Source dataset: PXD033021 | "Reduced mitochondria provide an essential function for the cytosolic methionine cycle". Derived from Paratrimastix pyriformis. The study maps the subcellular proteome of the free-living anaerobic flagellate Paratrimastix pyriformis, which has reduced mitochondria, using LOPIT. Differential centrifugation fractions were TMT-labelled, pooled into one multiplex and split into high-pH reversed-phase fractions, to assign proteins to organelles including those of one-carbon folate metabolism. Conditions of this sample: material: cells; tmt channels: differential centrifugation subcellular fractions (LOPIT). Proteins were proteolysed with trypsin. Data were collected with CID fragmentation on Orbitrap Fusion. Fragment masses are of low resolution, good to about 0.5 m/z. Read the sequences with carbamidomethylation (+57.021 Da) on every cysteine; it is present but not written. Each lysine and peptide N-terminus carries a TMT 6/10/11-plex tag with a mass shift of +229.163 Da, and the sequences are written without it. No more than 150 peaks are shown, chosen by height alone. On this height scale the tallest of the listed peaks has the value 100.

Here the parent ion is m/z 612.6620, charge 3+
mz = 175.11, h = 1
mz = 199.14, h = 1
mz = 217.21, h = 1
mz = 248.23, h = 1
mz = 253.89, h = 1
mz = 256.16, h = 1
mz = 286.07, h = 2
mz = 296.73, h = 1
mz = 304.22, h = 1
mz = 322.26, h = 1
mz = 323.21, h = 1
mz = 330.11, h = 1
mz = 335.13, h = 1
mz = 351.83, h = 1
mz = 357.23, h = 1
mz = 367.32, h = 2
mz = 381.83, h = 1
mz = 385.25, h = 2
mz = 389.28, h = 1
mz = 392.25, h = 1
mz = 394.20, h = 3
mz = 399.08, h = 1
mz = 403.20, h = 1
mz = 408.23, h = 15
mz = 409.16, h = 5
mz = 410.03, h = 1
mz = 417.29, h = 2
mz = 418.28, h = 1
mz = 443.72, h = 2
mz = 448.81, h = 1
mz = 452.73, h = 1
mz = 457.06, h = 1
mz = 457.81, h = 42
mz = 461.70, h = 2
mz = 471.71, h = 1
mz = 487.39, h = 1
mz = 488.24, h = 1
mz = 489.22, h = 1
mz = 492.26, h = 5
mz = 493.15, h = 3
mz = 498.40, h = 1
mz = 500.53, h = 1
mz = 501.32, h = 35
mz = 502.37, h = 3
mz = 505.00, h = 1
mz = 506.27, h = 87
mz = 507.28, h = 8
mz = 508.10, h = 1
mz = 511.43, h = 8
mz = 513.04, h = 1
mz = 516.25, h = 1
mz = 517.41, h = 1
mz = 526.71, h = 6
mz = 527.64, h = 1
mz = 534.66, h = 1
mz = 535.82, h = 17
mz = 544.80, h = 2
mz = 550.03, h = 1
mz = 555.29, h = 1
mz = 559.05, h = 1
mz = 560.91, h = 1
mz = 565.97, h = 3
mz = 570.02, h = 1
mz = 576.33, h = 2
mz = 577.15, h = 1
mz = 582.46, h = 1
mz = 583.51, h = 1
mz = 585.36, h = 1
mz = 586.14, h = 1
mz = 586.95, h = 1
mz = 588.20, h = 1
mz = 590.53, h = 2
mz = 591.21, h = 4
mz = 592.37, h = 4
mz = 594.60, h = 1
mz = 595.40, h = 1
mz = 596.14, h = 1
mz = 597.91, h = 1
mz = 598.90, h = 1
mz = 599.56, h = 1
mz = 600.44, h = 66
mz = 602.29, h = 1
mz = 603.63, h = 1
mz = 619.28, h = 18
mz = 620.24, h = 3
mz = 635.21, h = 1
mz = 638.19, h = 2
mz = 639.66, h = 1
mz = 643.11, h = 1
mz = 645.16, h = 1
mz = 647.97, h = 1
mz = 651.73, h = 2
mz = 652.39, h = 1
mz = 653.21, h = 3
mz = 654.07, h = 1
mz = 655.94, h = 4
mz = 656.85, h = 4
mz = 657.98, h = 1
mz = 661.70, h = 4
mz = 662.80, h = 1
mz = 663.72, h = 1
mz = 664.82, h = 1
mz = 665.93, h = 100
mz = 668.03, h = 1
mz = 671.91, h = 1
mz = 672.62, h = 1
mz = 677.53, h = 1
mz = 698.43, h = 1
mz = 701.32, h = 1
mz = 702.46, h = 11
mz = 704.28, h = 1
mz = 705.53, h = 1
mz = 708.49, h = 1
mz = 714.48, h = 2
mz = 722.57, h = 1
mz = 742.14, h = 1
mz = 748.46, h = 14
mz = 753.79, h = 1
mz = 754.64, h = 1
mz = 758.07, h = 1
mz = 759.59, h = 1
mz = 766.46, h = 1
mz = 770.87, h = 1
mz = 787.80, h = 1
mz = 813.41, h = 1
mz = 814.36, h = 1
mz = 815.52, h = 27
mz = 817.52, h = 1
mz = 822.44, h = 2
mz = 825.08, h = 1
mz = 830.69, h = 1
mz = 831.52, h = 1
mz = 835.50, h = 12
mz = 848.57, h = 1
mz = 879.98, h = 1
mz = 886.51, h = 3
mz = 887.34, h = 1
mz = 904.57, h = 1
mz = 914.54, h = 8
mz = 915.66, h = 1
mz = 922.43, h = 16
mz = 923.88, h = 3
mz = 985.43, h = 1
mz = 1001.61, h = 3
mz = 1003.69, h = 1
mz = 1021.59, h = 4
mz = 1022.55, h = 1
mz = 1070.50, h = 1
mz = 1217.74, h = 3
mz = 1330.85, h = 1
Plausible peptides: {"DATAGGIVSSEIPSFR": "99%"}
Mods: only the fixed ones | Formula: C77[13C]4H131N20[15N]O27 | Bonds covered: 7 of 15 | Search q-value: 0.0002 | Protein match: dihydropyrimidine dehydrogenase (NADP(+)) (PAPYR_7651, A0ABQ8UI72) | Residues: 213-228 | Neutral mass: 1834.964 Da | Order taken from the database: D1-G6, P13-R16
Peak assignments: 408.23 (b7++) | 457.81 (b8++) | 461.70 (y8++) | 501.32 (b9++) | 506.27 (y4) | 507.28 (y4 isotope) | 511.43 (y9++) | 535.82 (b10-H2O++) | 600.44 (b11-H2O++) | 619.28 (y5) | 620.24 (y5 isotope) | 656.85 (b12-H2O++) | 665.93 (b12++) | 702.46 (b6) | 748.46 (y6) | 815.52 (b7) | 822.44 (b15-H2O++) | 835.50 (y7) | 914.54 (b8) | 915.66 (b8 isotope) | 922.43 (y8) | 1001.61 (b9) | 1021.59 (y9) | 1022.55 (y9 isotope) | 1217.74 (b11)